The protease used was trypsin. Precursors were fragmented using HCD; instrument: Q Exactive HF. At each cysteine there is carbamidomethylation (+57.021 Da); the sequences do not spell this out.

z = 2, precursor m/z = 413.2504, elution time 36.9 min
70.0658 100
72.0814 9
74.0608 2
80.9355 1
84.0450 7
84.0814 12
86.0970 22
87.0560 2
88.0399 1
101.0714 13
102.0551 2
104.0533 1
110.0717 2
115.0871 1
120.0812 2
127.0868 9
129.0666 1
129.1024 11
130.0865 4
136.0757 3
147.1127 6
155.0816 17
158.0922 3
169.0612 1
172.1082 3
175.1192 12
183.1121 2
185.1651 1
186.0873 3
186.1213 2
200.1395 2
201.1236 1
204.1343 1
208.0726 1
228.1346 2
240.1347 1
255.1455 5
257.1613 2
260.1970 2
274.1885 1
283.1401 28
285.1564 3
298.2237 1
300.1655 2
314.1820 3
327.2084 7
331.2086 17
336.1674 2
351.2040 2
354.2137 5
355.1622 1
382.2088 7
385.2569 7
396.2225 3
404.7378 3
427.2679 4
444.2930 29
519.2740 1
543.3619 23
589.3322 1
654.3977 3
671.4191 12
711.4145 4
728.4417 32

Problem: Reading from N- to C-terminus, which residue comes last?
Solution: Arginine, symbol R.

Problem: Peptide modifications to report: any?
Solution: No, none.

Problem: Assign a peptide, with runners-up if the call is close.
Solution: PGQVIGVR (confidence 99%)

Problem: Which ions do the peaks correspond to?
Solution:
70.0658 → imm(P)
72.0814 → imm(V)
84.0450 → imm(Q-NH3)
86.0970 → imm(L/I)
101.0714 → imm(Q)
127.0868 → a2
155.0816 → b2
158.0922 → y1-NH3
175.1192 → y1
186.0873 → int GQ
200.1395 → int QV-CO
228.1346 → int QV
255.1455 → a3
257.1613 → y2-NH3
274.1885 → y2
283.1401 → b3
285.1564 → int GQV
314.1820 → y3-NH3
331.2086 → y3
354.2137 → a4
382.2088 → b4
404.7378 → p-NH3^2
427.2679 → y4-NH3
444.2930 → y4
543.3619 → y5
654.3977 → y6-NH3
671.4191 → y6
711.4145 → y7-NH3
728.4417 → y7

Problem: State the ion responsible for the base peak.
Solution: The ion at m/z 70.0658 is imm(P), corresponding to the immonium ion of proline.